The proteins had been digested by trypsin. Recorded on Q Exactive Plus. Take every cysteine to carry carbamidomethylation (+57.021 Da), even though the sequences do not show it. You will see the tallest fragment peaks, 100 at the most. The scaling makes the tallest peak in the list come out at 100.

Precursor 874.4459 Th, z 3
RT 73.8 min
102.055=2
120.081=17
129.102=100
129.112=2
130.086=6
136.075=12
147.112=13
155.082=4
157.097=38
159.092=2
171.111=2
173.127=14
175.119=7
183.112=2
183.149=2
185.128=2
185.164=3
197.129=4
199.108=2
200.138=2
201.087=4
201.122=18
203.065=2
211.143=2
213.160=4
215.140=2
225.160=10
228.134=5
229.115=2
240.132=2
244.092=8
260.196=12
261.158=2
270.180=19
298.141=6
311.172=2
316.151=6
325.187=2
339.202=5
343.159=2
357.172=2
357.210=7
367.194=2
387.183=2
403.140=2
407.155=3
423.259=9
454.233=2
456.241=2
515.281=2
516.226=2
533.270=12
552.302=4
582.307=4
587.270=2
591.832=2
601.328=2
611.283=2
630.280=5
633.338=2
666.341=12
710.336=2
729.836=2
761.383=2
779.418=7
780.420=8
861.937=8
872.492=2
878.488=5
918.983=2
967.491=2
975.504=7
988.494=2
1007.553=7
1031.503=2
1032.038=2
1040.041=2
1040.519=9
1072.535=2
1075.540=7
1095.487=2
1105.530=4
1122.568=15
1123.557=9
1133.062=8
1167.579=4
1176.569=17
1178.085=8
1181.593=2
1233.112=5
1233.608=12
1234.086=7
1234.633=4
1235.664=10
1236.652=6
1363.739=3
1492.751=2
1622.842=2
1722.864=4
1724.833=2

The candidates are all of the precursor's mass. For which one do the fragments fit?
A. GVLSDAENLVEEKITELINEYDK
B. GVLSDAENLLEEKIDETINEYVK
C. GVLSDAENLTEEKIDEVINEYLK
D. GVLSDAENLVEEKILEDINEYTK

Choice C, GVLSDAENLTEEKIDEVINEYLK. For the b and y ions, the match counts are 12 for A, 12 for B, 22 for C and 12 for D.

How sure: 99%
Fragment matches: 147.112: y1, 260.196: y2, 423.259: y3, 552.302: y4, 666.341: y5, 779.418: y6, 878.488: y7, 1007.553: y8, 1122.568: y9, 1235.664: y10, 1363.739: y11, 1722.864: y14, 861.937: y14^2, 975.504: y16^2, 1040.041: y17^2, 1075.540: y18^2, 1133.062: y19^2, 1176.569: y20^2, 1233.112: y21^2, 157.097: b2, 270.180: b3, 357.210: b4, 130.086: y1-17, 1105.530: y9-17, 1031.503: y17-17^2, 1167.579: y20-18^2, 339.202: b4-18, 454.233: b5-18, 129.102: a2, 173.127: LS-28 internal, 183.112: LS-18 internal, 185.164: VL-28 internal, 197.129: LT-18 internal, 200.138: NL-28 internal, 201.087: AE internal, 201.122: LS internal, 203.065: SD internal, 213.160: VL internal, 215.140: LT internal, 228.134: NL internal, 244.092: EN internal, 316.151: LSD internal, 387.183: EEK internal, 407.155: NEY internal, 456.241: EVIN internal, 102.055: imm E, 136.075: imm Y, 1233.608: y21^2+i